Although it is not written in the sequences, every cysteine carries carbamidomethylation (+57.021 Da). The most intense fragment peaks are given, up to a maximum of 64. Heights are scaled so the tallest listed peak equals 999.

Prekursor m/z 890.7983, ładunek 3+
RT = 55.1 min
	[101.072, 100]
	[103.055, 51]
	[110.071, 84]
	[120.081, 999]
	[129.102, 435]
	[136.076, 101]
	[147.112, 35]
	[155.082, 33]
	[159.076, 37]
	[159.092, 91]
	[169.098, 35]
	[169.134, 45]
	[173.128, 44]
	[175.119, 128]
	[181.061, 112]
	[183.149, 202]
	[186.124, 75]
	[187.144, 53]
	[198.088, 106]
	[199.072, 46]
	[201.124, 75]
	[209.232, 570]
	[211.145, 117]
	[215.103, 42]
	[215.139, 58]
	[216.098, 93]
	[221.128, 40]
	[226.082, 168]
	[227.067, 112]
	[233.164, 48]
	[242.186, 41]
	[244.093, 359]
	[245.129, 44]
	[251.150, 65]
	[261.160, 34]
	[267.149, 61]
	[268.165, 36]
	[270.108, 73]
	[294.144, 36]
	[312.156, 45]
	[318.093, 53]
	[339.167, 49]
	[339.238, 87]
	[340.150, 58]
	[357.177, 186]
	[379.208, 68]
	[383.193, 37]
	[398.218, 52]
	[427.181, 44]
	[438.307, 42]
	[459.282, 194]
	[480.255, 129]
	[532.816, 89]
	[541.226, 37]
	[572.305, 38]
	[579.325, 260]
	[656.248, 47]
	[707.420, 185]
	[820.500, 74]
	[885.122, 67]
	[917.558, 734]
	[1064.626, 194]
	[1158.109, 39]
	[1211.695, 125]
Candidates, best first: {"QDLSDDTGKVDATLFFPLKVTGFR": "very likely"}
Modified residues: none; Calculated mass: 2669.3701 Da; Error: +1.1 ppm; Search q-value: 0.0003
Fragment matches: 120.08 immonium F; 917.56 y8; 244.09 b2; 579.33 y5; 183.15 PL-CO internal; 1064.63 y9; 459.28 y8 2+; 357.18 b3; 707.42 y6; 226.08 b2-H2O; 480.26 y4; 175.12 y1; 1211.70 y10; 211.15 PL internal; 227.07 b2-NH3; 101.07 a1; 216.10 a2; 532.82 y9 2+; 339.24 PLK internal; 186.12 GK internal; 201.12 LS internal; 820.50 y7; 379.21 y3; 885.12 precursor-NH3 3+; 340.15 b3-NH3; 215.14 TL internal; 318.09 SDD internal; 187.14 TL-CO internal; 339.17 b3-H2O; 233.16 LF-CO internal; 656.25 b6-H2O; 245.13 FP internal; 173.13 LS-CO internal; 427.18 b4-NH3; 438.31 PLKV internal; 215.10 VD internal; 242.19 LK internal; 541.23 b5-H2O; 159.08 TG internal; 261.16 LF internal

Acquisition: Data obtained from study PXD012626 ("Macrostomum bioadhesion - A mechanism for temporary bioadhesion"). The biological source of the sample is Macrostomum lignano. Experimental condition: strain: DV1. Digestion: trypsin. The instrument in this experiment was Q Exactive; ions were fragmented by HCD.